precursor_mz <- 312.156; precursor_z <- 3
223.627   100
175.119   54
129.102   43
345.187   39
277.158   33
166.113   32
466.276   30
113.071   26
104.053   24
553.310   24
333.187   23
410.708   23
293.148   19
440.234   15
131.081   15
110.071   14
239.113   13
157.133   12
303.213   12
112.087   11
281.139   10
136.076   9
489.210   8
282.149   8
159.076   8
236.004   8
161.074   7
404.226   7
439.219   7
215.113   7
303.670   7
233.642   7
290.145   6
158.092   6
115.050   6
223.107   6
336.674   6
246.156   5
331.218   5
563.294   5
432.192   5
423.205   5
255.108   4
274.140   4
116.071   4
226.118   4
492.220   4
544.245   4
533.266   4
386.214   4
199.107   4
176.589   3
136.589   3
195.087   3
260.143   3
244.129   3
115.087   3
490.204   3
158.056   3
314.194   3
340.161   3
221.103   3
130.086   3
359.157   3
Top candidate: GGMKDDRR
Assignment confidence: very high
Alternative assignments: nothing close
Modifications: none; Elemental formula: C35H63N15O13S; Calculated monoisotopic mass: 933.4450 Da; Share of listed intensity explained: 49%; Neutral mass: 933.446 Da; Order not shown by the fragments: none
Peak labels: Imm-M at 104.053 | Imm-R-NH3 at 112.087 | b(2)+ at 115.050 | y(1)-NH3+ at 158.092 | y(2)++ at 166.113 | y(1)+ at 175.119 | y(3)-NH3++ at 215.113 | y(3)++ at 223.627 | internal KD at 244.129 | internal MK at 260.143 | y(6)+++ at 274.140 | y(4)++ at 281.139 | y(7)+++ at 293.148 | y(2)-NH3+ at 314.194 | y(2)+ at 331.218 | y(5)-NH3++ at 336.674 | y(5)++ at 345.187 | internal KDD at 359.157 | y(6)++ at 410.708 | internal GMKD at 432.192 | y(7)++ at 439.219 | b(5)+ at 489.210 | y(4)-NH3+ at 544.245

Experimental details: Taxon: Homo sapiens. Proteolysis: trypsin. Tandem mass spectra were obtained by HCD.